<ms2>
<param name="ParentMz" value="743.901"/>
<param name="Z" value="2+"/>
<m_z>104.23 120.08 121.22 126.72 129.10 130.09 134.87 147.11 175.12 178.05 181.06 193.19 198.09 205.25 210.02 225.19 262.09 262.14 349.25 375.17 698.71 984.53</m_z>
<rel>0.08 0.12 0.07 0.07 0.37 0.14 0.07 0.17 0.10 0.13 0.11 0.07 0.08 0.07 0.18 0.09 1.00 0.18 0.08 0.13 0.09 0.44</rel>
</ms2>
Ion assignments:
| m/z | ion |
|---|---|
| 147.11 | y1 |
| 262.14 | y2 |
| 984.53 | y9 |
| 262.09 | b2 |
| 375.17 | b3 |
| 129.10 | y1-H2O |
| 130.09 | y1-NH3 |
| 198.09 | b2-CH4SO |
Top candidate: NM[Oxidation]IKPGQELVVDK (fairly high, 90%)
Modified residues: oxidation on M2
Molecular formula: C64H111N17O21S
Calculated monoisotopic mass: 1485.7861 Da
Matched intensity: 65%
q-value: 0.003
Source protein: Immunoglobulin G-binding protein A (spa, P38507)
Order not fixed by the main ion series: N1-M2, P5-V11

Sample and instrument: The sample was obtained from Homo sapiens. Sample conditions: material: pottery residue (ceramic sherd powder); setting: archaeological site, Early Bronze Age ritual enclosure; time: Early Bronze Age (third millennium BCE); extract: sequential acidic and alkaline SDS extraction, pooled. Digestion protease: trypsin. What were the spectra measured on? Q Exactive Plus. Fragment m/z values are singly charged equivalents where a charge could be assigned, and as recorded otherwise.